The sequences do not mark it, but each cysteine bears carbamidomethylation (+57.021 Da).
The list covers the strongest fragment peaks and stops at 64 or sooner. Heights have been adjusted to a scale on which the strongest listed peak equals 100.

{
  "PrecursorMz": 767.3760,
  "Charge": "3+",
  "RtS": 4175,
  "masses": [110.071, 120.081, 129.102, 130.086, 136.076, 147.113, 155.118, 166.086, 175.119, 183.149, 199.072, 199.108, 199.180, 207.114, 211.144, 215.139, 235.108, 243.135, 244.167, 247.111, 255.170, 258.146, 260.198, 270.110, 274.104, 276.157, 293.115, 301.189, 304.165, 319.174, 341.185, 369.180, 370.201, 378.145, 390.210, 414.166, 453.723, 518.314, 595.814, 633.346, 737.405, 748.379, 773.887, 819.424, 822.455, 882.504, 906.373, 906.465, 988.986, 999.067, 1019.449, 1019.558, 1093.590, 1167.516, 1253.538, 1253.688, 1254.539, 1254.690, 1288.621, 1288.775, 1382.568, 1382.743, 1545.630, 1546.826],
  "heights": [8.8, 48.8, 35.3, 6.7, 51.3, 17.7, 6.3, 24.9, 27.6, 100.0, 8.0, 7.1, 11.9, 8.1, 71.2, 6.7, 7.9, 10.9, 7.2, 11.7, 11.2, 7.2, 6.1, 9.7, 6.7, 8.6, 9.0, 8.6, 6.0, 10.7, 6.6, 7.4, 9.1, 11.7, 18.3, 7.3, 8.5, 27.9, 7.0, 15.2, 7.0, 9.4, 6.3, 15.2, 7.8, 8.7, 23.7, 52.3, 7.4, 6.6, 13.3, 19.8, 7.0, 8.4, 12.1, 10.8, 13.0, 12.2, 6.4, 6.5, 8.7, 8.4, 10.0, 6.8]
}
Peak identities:
m/z 120.081: F immonium
m/z 136.076: Y immonium
m/z 175.119: y1
m/z 183.149: a2
m/z 211.144: b2
m/z 258.146: IGS internal
m/z 274.104: GSE internal
m/z 319.174: y3
m/z 390.210: y4
m/z 453.723: y9++
m/z 518.314: y5
Hits:
#1 PLIGSESAYESFLSADDKASGR: strong
Modified residues: none
Calculated mass: 2299.0968 Da
Species: Homo sapiens
Observed mass: 2299.106 Da
Residues the ladder does not order: P1-L2, I3-L13, S14-D17, S20-G21

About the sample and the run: The sample was sourced from Homo sapiens. Recorded for this sample: clinical group: histologically normal; time: adult; material: frontal cortex; extract: basic reversed-phase peptide fractionation; method: basic reversed-phase fractionation, LTQ Orbitrap Elite; fraction: 16. Fragment ions were generated by HCD.